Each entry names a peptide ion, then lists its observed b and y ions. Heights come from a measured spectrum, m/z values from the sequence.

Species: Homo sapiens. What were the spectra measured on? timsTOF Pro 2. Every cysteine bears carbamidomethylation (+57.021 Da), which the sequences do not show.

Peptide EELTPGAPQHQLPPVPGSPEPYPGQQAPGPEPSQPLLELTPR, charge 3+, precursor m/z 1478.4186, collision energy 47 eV
615.346|0.64 [y5] 795.388|0.59 [b8] 851.462|0.59 [y16^2] 938.567|0.36 [y8] 1056.558|1.00 [y20^2] 1186.616|0.60 [y22^2]
1302.640|0.27 [b25^2]

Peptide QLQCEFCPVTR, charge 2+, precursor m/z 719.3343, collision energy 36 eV
472.288|0.52 [y4] 632.318|0.32 [y5] 779.387|0.65 [y6] 908.429|0.35 [y7] 1068.460|1.00 [y8] 1196.519|0.24 [y9]

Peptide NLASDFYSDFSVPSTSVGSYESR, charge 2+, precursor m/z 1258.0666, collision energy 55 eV
391.194|0.49 [y3] 554.257|0.46 [y4] 641.289|0.53 [y5] 648.299|0.20 [b6] 698.310|0.51 [y6] 797.379|0.36 [y7]
811.362|0.47 [b7] 884.411|0.58 [y8] 898.394|0.43 [b8] 1013.421|0.96 [b9] 1072.491|0.57 [y10] 1160.490|0.39 [b10]
1169.543|0.87 [y11] 1247.521|0.43 [b11] 1268.612|1.00 [y12] 1355.644|0.44 [y13]

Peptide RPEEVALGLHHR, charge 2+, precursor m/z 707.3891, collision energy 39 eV
383.204|0.57 [b3] 619.342|0.87 [y5] 682.352|0.65 [b6] 803.464|0.65 [y7] 852.457|0.38 [b8] 965.541|0.39 [b9]
1031.574|0.56 [y9] 1102.600|0.69 [b10] 1239.659|1.00 [b11]

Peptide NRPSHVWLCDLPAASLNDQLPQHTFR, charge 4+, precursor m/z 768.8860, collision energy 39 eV
296.651|0.24 [b5^2] 322.187|0.56 [y2] 346.185|0.35 [b6^2] 393.206|0.41 [y6^2] 423.235|0.26 [y3] 439.225|0.46 [b7^2]
455.236|0.30 [b4] 495.767|0.66 [b8^2] 560.294|0.18 [y4] 571.291|0.42 [y9^2] 575.782|0.27 [b9^2] 592.295|0.44 [b5]
633.296|0.73 [b10^2] 684.855|0.38 [y11^2] 688.353|0.32 [y5] 689.838|0.46 [b11^2] 691.363|0.90 [b6] 728.371|0.28 [y12^2]
738.364|0.36 [b12^2] 763.889|0.28 [y13^2] 773.883|0.31 [b13^2] 785.405|1.00 [y6] 809.401|0.28 [b14^2] 847.934|0.31 [y15^2]
852.917|0.26 [b15^2] 877.443|0.31 [b7] 898.489|0.41 [y7] 904.476|0.34 [y16^2] 961.990|0.25 [y17^2] 966.481|0.33 [b17^2]
990.527|0.24 [b8] 1023.994|0.27 [b18^2] 1026.548|0.20 [y8] 1042.005|0.24 [y18^2] 1141.575|0.16 [y9] 1144.566|0.15 [b20^2]
1191.587|0.27 [y20^2] 1255.618|0.40 [y10] 1265.584|0.09 [b10] 1455.734|0.22 [y12] 1526.771|0.03 [y13] 1597.808|0.13 [y14]

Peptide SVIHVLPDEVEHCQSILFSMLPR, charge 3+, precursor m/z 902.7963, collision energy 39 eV
437.251|0.61 [b4] 536.319|0.42 [b5] 603.328|0.42 [y5] 649.403|1.00 [b6] 676.347|0.77 [y11^2] 744.876|0.72 [y12^2]
750.397|0.57 [y6] 809.397|0.65 [y13^2] 822.396|0.75 [b14^2] 861.483|0.27 [b8] 863.481|0.53 [y7] 865.912|0.57 [b15^2]
922.454|0.14 [b16^2] 923.453|0.64 [y15^2] 1029.493|0.75 [y17^2] 1086.035|0.94 [y18^2] 1096.046|0.80 [b19^2] 1135.569|0.98 [y19^2]
1218.636|0.47 [b11] 1260.641|0.33 [y21^2] 1266.635|0.12 [b22^2] 1351.686|0.34 [y11] 1643.785|0.53 [b14]

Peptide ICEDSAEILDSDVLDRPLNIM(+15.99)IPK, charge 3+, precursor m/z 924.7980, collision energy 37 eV
357.250|0.22 [y3] 403.165|0.77 [b3] 518.192|0.40 [b4] 606.842|0.93 [y10^2] 676.261|0.47 [b6] 770.432|0.20 [y13^2]
805.303|0.39 [b7] 871.461|0.58 [y15^2] 918.387|0.27 [b8] 928.003|0.65 [y16^2] 984.545|1.00 [y17^2] 1049.067|0.64 [y18^2]
1128.101|0.64 [y20^2] 1185.615|0.67 [y21^2] 1212.677|0.53 [y10] 1250.136|0.37 [y22^2]

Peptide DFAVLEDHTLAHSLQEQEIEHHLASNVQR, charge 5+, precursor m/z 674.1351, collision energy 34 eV
303.178|0.60 [y2] 334.140|0.52 [b3] 462.754|0.64 [y8^2] 516.289|0.19 [y4] 531.284|0.90 [y9^2] 595.805|1.00 [y10^2]
603.321|0.46 [y5] 652.347|0.36 [y11^2] 674.358|0.98 [y6] 780.898|0.72 [y13^2] 787.442|0.81 [y7] 845.419|0.61 [y14^2]
909.448|0.48 [y15^2] 924.501|0.40 [y8] 965.990|0.23 [y16^2] 1009.506|0.79 [y17^2] 1061.560|0.35 [y9] 1078.036|0.47 [y18^2]
1347.151|0.54 [b23^2]

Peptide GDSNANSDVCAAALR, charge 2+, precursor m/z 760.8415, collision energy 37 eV
288.203|0.61 [y2] 374.131|0.53 [b4] 430.277|0.60 [y4] 445.168|0.85 [b5] 501.314|0.34 [y5] 646.243|0.55 [b7]
661.345|0.58 [y6] 760.413|0.44 [y7] 761.270|1.00 [b8] 875.440|0.78 [y8] 962.472|0.60 [y9] 1076.515|0.38 [y10]
1147.552|0.71 [y11] 1261.595|0.56 [y12]